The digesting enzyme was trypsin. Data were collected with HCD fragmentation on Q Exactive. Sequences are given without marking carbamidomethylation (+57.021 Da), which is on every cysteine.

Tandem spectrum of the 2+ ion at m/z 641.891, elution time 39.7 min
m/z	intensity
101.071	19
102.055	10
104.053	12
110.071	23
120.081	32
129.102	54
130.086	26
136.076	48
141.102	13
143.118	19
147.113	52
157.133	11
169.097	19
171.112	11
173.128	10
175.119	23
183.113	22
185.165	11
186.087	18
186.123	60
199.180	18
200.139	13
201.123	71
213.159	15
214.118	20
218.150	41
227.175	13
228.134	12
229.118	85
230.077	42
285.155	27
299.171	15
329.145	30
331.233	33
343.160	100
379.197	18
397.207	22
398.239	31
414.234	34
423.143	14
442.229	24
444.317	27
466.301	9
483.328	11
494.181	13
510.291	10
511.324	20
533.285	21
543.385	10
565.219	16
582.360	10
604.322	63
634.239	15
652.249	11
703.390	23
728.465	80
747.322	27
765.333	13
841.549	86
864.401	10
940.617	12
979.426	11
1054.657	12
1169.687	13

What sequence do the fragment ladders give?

For the precursor at m/z 641.891 in charge state 2+, the neutral mass is 1281.767 Da.

The y-ion series, read from the C-terminus, with a start of 19.018 (water plus a proton):
y1 147.113: +128.095 = K
y2 218.150: +71.037 = A
y3 331.233: +113.083 = L/I
y4 444.317: +113.084 = L/I
y5 543.385: +99.068 = V
y7 728.465: +185.080 = a gap that could be A + N, or G + Q
y8 841.549: +113.084 = L/I
y9 940.617: +99.068 = V
y10 1054.657: +114.040 = N
y11 1169.687: +115.030 = possibly D
Subtracting the last y ion from MH+: 113.09 = L/I

b ladder, starting at 1.007 for a proton, read from the N-terminus:
b2 229.118: +228.111 = a gap that could be D + L/I, or E + V, or M + P
b3 343.160: +114.042 = N
b4 442.229: +99.069 = V

From these steps alone: L<gap 115.030>NVL<gap 185.080>VLLAK. Read L as L or I.

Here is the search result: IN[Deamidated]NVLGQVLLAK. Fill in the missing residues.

115.030: N[Deamidated], 115.027 by calculation
185.080: GQ, 185.080 by calculation
Peptide mass: 1281.766 Da (calculated).

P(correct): 98%
Peak identities:
b(3)+ 343.160
y(8)+ 841.549
b(2)+ 229.118
y(7)+ 728.465
a(2)+ 201.123
y(1)-H2O+ 129.102
y(1)+ 147.113
y(2)+ 218.150
a(4)+ 414.234
y(3)+ 331.233
int(VLGQ) 398.239
int(N[Deamidated]NV) 329.145
int(GQV) 285.155
y(4)+ 444.317
y(1)-NH3+ 130.086
b(4)+ 442.229
imm. Q 101.071
int(LGQ) 299.171
y(11)+ 1169.687
y(2)-H2O+ 200.139
y(10)+ 1054.657
y(9)+ 940.617
y(5)+ 543.385